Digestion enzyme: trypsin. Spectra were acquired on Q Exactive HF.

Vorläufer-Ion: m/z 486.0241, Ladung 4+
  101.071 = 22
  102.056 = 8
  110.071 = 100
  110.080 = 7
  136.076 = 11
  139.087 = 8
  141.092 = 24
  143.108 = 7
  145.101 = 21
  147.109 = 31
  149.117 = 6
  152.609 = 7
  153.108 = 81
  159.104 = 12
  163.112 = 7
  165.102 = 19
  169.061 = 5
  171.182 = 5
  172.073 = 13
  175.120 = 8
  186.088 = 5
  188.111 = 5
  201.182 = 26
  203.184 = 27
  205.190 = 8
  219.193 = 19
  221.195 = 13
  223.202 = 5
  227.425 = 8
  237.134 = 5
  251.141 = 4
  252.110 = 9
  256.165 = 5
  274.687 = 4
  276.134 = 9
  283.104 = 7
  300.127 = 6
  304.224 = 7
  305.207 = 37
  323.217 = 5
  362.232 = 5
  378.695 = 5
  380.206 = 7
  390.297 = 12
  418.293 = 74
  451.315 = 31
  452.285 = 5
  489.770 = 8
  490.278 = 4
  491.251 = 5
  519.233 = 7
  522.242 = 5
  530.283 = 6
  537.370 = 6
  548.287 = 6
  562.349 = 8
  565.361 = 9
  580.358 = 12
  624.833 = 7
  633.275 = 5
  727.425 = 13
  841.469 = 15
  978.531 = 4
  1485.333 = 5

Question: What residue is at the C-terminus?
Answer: K = lysine.

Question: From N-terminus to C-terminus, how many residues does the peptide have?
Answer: The peptide is 11 residues long.

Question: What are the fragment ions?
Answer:
101.071 → imm. Q
102.056 → imm. E
110.071 → imm. H
300.127 → QGN internal
390.297 → a1
418.293 → b1
451.315 → y1
489.770 → y5^2
537.370 → a2
562.349 → y2-H2O
565.361 → b2
580.358 → y2
624.833 → y8^2
727.425 → y3
841.469 → y4
978.531 → y5

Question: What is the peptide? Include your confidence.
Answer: (+304.21)-IFQGNVHNFEK(+304.21)
Confidence: 0.99